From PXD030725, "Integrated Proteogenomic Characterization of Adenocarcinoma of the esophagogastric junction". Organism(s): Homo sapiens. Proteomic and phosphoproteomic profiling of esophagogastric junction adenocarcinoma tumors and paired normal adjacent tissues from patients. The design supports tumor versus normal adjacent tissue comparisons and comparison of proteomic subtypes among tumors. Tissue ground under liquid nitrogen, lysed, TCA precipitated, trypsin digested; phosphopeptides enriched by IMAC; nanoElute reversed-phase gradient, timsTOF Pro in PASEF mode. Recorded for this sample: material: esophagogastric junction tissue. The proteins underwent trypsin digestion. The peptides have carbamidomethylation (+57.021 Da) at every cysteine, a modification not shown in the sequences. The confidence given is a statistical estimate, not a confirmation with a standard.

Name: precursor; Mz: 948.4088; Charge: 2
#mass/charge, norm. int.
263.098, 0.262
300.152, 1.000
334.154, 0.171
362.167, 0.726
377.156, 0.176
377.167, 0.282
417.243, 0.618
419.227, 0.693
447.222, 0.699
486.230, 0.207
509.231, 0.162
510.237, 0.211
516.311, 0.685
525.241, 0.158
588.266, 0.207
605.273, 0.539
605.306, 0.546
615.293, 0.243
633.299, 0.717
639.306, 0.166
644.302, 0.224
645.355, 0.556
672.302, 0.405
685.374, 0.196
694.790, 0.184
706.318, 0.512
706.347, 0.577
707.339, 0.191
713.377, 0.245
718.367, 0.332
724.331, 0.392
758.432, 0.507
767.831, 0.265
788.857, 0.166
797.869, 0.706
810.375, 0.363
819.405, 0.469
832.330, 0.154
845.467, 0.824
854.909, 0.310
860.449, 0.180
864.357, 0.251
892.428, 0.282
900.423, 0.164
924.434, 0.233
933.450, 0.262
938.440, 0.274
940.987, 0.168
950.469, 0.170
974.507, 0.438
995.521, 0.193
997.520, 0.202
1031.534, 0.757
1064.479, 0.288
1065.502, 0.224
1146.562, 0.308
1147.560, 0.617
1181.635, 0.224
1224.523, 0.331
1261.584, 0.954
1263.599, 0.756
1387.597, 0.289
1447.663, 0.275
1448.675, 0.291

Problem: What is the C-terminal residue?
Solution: It is lysine (K).

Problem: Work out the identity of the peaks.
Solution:
y3: 377.167
y5: 605.273
y6: 706.318
y7: 819.405
y8: 933.450
y9: 1064.479
y10: 1224.523
y11: 1387.597
y12(2+): 767.831
b2: 263.098
b3: 362.167
b4: 509.231
b5: 672.302
b6: 832.330
a5: 644.302

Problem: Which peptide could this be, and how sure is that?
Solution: FDVFYCMNITDIDDK, 0.99
Probable second peptide in the scan: GELFWDDGESLEVLER (2+, m/z 947.44): b3 300.152, y3 417.243, b4 447.222, y4 516.311, b5 633.299, y5 645.355, y6 758.432, y7 845.467, y8 974.507, y9 1031.534, y10 1146.562, y11 1261.584, y12 1447.663